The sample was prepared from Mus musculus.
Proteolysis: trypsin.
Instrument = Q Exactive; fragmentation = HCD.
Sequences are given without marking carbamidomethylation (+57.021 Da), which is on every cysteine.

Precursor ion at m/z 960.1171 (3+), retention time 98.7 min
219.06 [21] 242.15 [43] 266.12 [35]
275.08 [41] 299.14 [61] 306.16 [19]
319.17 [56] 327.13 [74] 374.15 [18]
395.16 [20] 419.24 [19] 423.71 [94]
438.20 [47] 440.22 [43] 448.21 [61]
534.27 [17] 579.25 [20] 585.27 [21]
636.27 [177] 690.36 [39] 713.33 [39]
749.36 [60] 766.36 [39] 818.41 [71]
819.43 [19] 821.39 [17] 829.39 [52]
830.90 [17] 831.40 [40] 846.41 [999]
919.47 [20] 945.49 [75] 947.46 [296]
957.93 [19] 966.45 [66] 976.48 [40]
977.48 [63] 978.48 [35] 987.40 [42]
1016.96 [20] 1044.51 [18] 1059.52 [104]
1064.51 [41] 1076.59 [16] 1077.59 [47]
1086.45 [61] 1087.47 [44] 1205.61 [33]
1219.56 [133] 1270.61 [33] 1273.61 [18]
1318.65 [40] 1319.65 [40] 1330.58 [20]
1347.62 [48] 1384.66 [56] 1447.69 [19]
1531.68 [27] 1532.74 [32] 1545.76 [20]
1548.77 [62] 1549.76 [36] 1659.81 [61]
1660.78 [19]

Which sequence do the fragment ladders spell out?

Charge 3+ and m/z 960.1171 put the neutral mass of the precursor at 2877.329 Da.

y ions: C-terminus first, starting mass water plus a proton (19.018):
y? 319.17: +300.15 = a gap that this step does not resolve
y? 448.21: +129.04 = E
y? 579.25: +131.04 = M
y? 636.27: +57.02 = G
y? 749.36: +113.09 = L/I
y? 846.41: +97.05 = P
y? 945.49: +99.08 = V
y? 1059.52: +114.03 = N
y? 1219.56: +160.04 = C(+57.02)
y? 1347.62: +128.06 = Q
Remainder from the last y ion to MH+: 1530.72 = a gap that this step does not resolve

In the b series, reading runs from the N-terminus and begins at a proton (1.007):
b2 327.13: +326.12 = maybe Y + Y
b3 440.22: +113.09 = L/I
b5 690.36: +250.14 = a gap consistent with H + L/I
b6 818.41: +128.05 = Q
b7 947.46: +129.05 = E
b8 1044.51: +97.05 = P
b10 1270.61: +226.10 = a gap consistent with E + P
b11 1384.66: +114.05 = N

Between the cleavages of b 1384.66 and y 1347.62, by the precursor mass: 147.06 = F

Partial sequence: <326.12>L<250.14>QEP<226.10>NFQCNVPLGME<300.15>. Any L could be I.

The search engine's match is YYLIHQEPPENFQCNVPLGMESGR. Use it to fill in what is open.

YY accounts for the 326.12 gap (calc. 326.127).
IH accounts for the 250.14 gap (calc. 250.143).
PE accounts for the 226.10 gap (calc. 226.095).
SGR accounts for the 300.15 gap (calc. 300.155).
Calculated mass 2877.321 Da; observed 2877.329 Da.

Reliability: 0.99
What each peak is:
266.12	internal HQ
275.08	internal CN
299.14	a(2)
319.17	y(3)
327.13	b(2)
374.15	internal CNV
395.16	internal HQE
423.71	y(8)²⁺
438.20	internal PPEN
440.22	b(3)
448.21	y(4)
579.25	y(5)
585.27	internal PPENF
636.27	y(6)
690.36	b(5)
713.33	internal PPENFQ
749.36	y(7)
766.36	b(12)²⁺
818.41	b(6)
821.39	b(13)-H2O²⁺
829.39	y(8)-NH3
846.41	y(8)
919.47	a(7)
945.49	y(9)
947.46	b(7)
957.93	y(17)-NH3²⁺
966.45	y(17)²⁺
1016.96	b(16)²⁺
1044.51	b(8)
1059.52	y(10)
1219.56	y(11)
1270.61	b(10)
1330.58	y(12)-NH3
1347.62	y(12)
1384.66	b(11)
1659.81	b(13)